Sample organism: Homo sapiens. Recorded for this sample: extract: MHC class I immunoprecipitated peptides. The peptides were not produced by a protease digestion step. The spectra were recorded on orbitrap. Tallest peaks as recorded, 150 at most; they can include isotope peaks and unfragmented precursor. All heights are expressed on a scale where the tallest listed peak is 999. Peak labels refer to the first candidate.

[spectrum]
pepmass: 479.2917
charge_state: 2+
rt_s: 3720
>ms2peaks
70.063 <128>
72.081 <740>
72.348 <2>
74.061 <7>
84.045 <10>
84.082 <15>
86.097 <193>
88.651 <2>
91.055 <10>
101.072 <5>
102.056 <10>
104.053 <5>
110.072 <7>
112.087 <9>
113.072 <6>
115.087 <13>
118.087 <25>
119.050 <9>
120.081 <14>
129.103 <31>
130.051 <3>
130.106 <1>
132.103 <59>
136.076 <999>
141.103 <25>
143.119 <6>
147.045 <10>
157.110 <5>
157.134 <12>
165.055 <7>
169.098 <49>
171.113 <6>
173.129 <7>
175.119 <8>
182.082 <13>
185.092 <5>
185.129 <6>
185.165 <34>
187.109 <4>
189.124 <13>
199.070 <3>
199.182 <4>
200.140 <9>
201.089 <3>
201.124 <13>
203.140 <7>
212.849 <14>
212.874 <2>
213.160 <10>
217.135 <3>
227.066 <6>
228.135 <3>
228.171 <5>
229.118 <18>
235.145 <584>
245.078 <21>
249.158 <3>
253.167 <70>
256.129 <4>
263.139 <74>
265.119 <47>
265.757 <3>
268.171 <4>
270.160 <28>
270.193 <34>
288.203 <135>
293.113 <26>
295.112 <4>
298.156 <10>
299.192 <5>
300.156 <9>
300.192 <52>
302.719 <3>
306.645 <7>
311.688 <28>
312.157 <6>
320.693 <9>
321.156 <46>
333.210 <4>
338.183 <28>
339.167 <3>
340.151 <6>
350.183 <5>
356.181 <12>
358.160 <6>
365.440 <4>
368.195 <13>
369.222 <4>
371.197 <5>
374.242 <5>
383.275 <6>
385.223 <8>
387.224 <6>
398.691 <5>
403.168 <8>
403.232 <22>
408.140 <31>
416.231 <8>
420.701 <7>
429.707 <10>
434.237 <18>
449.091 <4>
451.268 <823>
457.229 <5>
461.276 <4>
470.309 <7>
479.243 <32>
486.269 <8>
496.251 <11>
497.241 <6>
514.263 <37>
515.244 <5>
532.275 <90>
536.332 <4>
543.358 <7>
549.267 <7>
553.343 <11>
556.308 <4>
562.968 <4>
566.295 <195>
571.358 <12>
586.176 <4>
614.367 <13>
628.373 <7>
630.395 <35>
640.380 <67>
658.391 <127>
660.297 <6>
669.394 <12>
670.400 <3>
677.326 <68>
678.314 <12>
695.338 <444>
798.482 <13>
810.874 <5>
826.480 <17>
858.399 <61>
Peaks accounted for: 132.103 y1+ | 203.140 y2+ | 300.192 y3+ | 387.224 y4+ | 270.193 b2+ | 383.275 b3+ | 470.309 b4+ | 571.358 b5+ | 658.391 b6+ | 826.480 b8+ | 185.129 y2-H2O+ | 253.167 b2-NH3+ | 553.343 b5-H2O+ | 640.380 b6-H2O+ | 320.693 b6-H2O++ | 630.395 a6+ | 798.482 a8+ | 70.063 imm. P | 74.061 imm. T | 86.097 imm. L/I | 112.087 imm. R-NH3
Best candidate: RLLSTSPAL [very likely]
Modified residues: none | Calculated mass: 956.5655 Da | Precursor error: +3.5 ppm | Bonds covered: 7 of 8 | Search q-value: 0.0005